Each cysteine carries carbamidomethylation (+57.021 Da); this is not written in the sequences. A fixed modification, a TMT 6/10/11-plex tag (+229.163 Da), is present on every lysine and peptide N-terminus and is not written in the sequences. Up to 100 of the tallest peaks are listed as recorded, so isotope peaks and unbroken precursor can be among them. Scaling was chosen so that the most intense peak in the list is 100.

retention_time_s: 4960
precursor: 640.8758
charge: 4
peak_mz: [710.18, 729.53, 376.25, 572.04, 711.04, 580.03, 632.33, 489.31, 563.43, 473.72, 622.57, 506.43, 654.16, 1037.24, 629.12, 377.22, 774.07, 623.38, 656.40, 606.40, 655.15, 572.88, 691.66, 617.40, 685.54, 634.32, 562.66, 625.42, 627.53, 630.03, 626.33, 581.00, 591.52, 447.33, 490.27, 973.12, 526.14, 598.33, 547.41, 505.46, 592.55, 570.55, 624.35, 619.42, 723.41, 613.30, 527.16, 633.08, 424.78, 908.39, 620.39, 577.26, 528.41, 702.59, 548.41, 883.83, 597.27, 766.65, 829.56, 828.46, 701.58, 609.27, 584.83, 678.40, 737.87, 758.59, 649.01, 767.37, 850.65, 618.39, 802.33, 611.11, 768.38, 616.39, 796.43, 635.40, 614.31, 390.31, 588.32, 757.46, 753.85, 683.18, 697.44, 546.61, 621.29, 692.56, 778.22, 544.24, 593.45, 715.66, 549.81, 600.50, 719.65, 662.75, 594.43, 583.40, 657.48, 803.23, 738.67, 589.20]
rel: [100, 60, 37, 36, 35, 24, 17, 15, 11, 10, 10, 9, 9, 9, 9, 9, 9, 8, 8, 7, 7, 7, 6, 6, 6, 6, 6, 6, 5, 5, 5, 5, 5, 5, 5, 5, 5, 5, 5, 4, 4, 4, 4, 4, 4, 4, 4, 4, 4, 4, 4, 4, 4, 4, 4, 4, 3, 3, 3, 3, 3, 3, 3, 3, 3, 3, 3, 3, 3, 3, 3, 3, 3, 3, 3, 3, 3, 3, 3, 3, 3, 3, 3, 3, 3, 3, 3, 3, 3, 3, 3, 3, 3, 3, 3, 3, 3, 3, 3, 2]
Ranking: {"RTVAAPSVFIFPPSDEQLK": 0.95}
Mods: only the fixed ones
Chemical formula: C113[13C]8H192N26[15N]2O32
Bonds covered: 6 of 18
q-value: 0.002
Species: Homo sapiens
Measured neutral mass: 2559.474 Da
Order taken from the database: R1-V8, I10-F11, P12-E16
Assignments:
| m/z | ion |
|---|---|
| 710.18 | b_11 2+ |
| 376.25 | y_1 |
| 572.04 | y_8 2+ |
| 580.03 | b_9 2+ |
| 489.31 | y_2 |
| 506.43 | b_8 2+ |
| 377.22 | y_1 isotope |
| 617.40 | y_3 |
| 490.27 | y_2 isotope |
| 618.39 | y_3 isotope |

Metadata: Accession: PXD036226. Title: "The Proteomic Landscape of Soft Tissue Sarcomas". This sample is of Homo sapiens origin. Cleavage enzyme: trypsin. How were the spectra acquired? On Orbitrap Fusion Lumos, using CID. Fragment tolerance: 0.5 m/z.